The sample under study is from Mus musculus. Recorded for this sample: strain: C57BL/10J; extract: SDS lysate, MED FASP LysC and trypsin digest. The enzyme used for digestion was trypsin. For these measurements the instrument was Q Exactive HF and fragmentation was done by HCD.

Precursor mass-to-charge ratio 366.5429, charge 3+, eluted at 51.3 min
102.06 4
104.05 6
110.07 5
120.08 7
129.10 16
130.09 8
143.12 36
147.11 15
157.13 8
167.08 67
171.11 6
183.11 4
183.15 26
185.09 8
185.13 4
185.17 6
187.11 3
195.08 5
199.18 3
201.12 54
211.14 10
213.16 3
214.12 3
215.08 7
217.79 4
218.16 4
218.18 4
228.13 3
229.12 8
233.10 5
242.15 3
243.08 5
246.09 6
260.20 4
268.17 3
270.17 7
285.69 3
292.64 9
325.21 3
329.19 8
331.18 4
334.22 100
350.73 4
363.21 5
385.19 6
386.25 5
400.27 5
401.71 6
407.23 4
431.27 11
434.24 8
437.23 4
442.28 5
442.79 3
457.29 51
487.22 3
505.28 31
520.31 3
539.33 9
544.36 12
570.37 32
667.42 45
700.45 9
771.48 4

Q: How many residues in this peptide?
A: The peptide is 10 residues long.

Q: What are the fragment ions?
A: 147.11 = y1, 400.27 = y3, 457.29 = y4, 570.37 = y5, 285.69 = y5^2, 667.42 = y6, 334.22 = y6^2, 129.10 = y1-18, 130.09 = y1-17, 243.08 = b2-18, 102.06 = a1, 233.10 = a2, 268.17 = internal GIP, 104.05 = Imm-M

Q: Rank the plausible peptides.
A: EMGIPLGPRK, probability 99%

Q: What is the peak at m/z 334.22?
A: m/z 334.22 is y6^2: the last 6 residues (PLGPRK), charge 2+.

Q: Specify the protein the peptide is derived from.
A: Triacylglycerol hydrolase DDHD2 (Ddhd2, Q80Y98), residues 426 to 435; number of other genes with the same peptide: 1.